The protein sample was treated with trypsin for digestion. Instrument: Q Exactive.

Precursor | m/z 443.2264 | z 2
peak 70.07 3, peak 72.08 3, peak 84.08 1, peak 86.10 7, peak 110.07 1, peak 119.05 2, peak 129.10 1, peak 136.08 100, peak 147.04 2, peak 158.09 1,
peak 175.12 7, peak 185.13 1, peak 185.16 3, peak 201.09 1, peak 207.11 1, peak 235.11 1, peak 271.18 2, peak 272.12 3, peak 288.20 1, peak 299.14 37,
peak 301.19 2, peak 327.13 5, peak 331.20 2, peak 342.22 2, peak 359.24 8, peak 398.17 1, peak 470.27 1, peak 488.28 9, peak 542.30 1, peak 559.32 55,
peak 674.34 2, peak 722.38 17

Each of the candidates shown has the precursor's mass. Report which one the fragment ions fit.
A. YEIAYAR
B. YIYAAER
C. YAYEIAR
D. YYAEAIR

The answer is D, YYAEAIR. The number of matched b and y ions is 2 for A, 2 for B, 6 for C and 8 for D.

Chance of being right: 0.99
Fragment matches:
136.08,imm Y
559.32,y5+
299.14,a2+
722.38,y6+
488.28,y4+
359.24,y3+
175.12,y1+
86.10,imm L/I
327.13,b2+
272.12,internal AEA
271.18,y2-NH3+
342.22,y3-NH3+
158.09,y1-NH3+
235.11,internal YA
201.09,internal AE
207.11,internal YA-CO
185.13,internal AI
288.20,y2+
542.30,y5-NH3+
398.17,b3+
470.27,y4-H2O+